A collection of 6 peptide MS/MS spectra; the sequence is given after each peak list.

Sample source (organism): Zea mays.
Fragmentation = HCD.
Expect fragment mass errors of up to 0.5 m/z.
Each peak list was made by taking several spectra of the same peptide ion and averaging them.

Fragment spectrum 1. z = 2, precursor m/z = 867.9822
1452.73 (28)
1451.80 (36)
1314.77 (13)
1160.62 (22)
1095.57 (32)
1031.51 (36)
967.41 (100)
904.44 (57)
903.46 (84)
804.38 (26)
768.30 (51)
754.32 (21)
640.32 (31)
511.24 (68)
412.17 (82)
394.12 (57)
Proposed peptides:
  VISGPGEKPM(+15.99)IVVQHK (90%)
Monoisotopic mass: 1733.9498 Da
Matched peaks: {"y3-H2O+": 394.12, "y3+": 412.17, "y4+ or b6+": 511.24, "b7+": 640.32, "b8+": 768.30, "y8+": 967.41, "y9+": 1095.57, "b14+": 1451.80, "b14+ M+1": 1452.73}

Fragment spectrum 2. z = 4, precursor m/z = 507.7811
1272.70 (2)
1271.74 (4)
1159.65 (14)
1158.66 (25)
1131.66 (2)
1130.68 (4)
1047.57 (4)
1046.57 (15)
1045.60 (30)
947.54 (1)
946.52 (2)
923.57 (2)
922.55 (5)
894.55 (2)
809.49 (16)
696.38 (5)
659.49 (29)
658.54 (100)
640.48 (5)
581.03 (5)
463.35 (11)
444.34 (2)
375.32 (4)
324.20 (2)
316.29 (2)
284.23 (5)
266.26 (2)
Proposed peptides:
  VHLWHGAEDLIVPVSLSR (90%)
Monoisotopic mass: 2027.0952 Da
Matched peaks: {"y3+": 375.32, "y6-H2O+": 640.48, "y6+": 658.54, "y6+ M+1": 659.49, "b9+": 1045.60, "b9+ M+1": 1046.57, "a10+": 1130.68, "b10+": 1158.66, "b10+ M+1": 1159.65, "b11+": 1271.74, "b11+ M+1": 1272.70}

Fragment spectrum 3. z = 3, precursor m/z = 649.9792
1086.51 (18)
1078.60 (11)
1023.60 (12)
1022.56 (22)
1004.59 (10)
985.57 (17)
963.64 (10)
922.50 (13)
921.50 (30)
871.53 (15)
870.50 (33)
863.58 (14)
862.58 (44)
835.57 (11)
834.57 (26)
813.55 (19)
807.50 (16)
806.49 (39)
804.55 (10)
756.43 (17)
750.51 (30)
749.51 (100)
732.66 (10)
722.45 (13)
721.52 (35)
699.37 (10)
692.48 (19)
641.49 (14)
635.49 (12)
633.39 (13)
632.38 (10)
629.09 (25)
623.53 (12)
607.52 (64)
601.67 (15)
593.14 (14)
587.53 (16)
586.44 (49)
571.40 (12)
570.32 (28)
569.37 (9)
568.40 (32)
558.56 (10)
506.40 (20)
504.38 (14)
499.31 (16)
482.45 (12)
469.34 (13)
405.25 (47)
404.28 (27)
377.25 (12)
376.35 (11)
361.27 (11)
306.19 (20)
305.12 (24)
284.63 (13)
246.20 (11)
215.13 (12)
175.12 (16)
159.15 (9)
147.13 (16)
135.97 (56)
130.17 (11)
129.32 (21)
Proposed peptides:
  RLTQSYLTDGGGETFM(+15.99)R (99%)
Monoisotopic mass: 1946.9156 Da
Matched peaks: {"y1+": 175.12, "y3+": 469.34, "b8++ or b4-NH3+": 482.45, "b4+": 499.31, "b10++ or b5-H2O+": 568.40, "y4+": 570.32, "y4+ M+1": 571.40, "b5+": 586.44, "b5+ M+1": 587.53, "y5+": 699.37, "a6+": 721.52, "b6+": 749.51, "b6+ M+1": 750.51, "y6+": 756.43, "y7+": 813.55, "a7+": 834.57, "b7+": 862.58, "b7+ M+1": 863.58, "y8+": 870.50, "y8+ M+1": 871.53, "b8+": 963.64, "y9+": 985.57, "b9+": 1078.60, "y10+": 1086.51}

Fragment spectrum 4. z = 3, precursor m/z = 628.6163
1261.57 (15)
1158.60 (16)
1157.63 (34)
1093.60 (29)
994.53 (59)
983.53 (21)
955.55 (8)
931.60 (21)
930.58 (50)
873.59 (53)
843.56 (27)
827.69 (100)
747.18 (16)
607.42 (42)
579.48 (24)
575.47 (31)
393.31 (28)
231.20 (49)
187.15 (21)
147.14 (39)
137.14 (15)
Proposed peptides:
  VMYADFYSHVYDM(+15.99)VK (90%)
Monoisotopic mass: 1882.8270 Da
Matched peaks: {"y1+": 147.14, "b2+": 231.20, "y3+": 393.31, "y9++": 579.48, "b10++": 607.42, "y13++": 827.69, "y8+": 994.53, "y9+": 1157.63, "y9+ M+1": 1158.60}

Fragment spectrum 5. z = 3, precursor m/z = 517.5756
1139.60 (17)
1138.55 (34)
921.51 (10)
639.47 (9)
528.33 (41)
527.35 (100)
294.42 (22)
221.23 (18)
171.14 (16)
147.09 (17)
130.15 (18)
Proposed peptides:
  SDPLFTSEFN(+0.98)GHAK (90%)
Monoisotopic mass: 1549.7049 Da
Matched peaks: {"y1-NH3+": 130.15, "y1+": 147.09, "y5+": 527.35, "y5+ M+1": 528.33, "y10+": 1138.55}

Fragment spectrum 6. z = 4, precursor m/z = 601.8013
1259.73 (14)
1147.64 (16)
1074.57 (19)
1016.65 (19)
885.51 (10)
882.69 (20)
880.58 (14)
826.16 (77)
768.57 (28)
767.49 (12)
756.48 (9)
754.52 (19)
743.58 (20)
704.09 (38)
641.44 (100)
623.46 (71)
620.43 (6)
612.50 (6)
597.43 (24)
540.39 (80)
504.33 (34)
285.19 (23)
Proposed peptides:
  RQLAATLDEFWGHLFDYHGK (90%)
Monoisotopic mass: 2403.1760 Da
Matched peaks: {"b2+": 285.19, "y4+": 504.33, "b5+": 540.39, "prec-H2O++++": 597.43, "b6-H2O+": 623.46, "b6+": 641.44, "y11++": 704.09, "b7+": 754.52, "y12++": 768.57, "y13++": 826.16, "y14++": 882.69, "y8+": 1016.65, "y10+": 1259.73}